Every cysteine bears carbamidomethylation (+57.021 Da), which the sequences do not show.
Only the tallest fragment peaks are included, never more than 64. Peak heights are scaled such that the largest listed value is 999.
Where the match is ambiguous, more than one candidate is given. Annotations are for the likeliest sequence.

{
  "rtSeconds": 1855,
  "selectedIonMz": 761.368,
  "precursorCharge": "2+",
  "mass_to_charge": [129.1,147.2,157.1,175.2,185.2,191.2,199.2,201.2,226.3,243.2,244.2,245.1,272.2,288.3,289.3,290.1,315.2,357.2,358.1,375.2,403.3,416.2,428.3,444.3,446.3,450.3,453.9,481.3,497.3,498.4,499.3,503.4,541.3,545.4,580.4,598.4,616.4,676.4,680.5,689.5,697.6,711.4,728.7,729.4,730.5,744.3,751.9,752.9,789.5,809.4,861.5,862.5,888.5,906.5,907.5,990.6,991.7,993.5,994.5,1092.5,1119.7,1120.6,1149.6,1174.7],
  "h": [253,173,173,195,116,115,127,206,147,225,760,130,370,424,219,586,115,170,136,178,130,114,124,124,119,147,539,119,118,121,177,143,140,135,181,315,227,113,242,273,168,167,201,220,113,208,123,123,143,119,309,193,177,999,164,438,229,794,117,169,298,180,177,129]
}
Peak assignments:
- y2+ +PK, 244.2
- y3+ +I, 357.2
- y4+ +S, 444.3
- y5+ +T, 545.4
- y7+ +GS, 689.5
- y9+ +TA, 861.5
- y10+ +E, 990.6
- y11+ +E, 1119.7
- b2+ +SS, 175.2
- b3+ +D, 290.1
- b4+ +L, 403.3
- y1-H2O+, 129.1
- y2-H2O+, 226.3
- b2-H2O+, 157.1
- b3-H2O+, 272.2
- b7-H2O+, 744.3
- a4+, 375.2
- y1+ or a2+, 147.2
- y9+ iso1, 862.5
- y10+ iso1, 991.7
- y11+ iso1, 1120.6
Plausible peptides:
1. SSDLEETAGSTSIPK	0.99
PTMs: none; Formula: C62H104N16O28; Matched intensity: 38%; Backbone bonds with an ion: 10 of 14; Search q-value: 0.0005; Measured neutral mass: 1520.721 Da; Cleavage: one end was not made by the enzyme; Residues the ladder does not order: T7-A8, G9-S10, P14-K15

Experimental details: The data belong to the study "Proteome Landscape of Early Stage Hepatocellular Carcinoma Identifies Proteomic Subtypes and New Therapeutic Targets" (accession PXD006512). The sample was prepared from Homo sapiens. Protease for the digest: trypsin. Fragment spectra were generated by HCD and measured on Orbitrap Fusion. Fragment m/z values are accurate only to about 0.5.